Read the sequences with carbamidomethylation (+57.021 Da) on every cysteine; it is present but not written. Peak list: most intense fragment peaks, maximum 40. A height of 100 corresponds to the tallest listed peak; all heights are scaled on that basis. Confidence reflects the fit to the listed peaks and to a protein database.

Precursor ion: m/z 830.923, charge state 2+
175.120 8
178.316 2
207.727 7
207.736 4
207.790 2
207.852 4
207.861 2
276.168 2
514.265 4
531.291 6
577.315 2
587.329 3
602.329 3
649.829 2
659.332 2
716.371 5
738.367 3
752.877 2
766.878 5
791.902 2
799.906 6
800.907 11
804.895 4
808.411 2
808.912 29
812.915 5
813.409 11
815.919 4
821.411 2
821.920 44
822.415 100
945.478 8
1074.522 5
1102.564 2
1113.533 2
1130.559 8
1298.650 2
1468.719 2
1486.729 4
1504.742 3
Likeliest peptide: KGGTSREGGQTAPASTR (0.99)
PTMs: none
Formula: C65H113N25O26
Intensity explained: 69%
Bond coverage: 10 of 16
Source protein: Gelsolin (GSN, P06396)
Explained peaks:
- p-17^2, 822.42
- p-18^2, 821.92
- y1, 175.12
- b12, 1130.56
- y10, 945.48
- y5, 531.29
- b7, 716.37
- y11, 1074.52
- y16^2, 766.88
- b16, 1486.73
- y5-17, 514.27
- y6, 602.33
- y15^2, 738.37
- b6, 587.33
- y13^2, 659.33
- b16-18, 1468.72
- b14^2, 649.83
- y2, 276.17
- b14, 1298.65
- b12-17, 1113.53
- a12, 1102.56

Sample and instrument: The sample was obtained from Homo sapiens. Experimental condition: method: Orbitrap Fusion Lumos, chymotrypsin digest, EThcD. Protease for the digest: chymotrypsin. How were the ions fragmented? By HCD.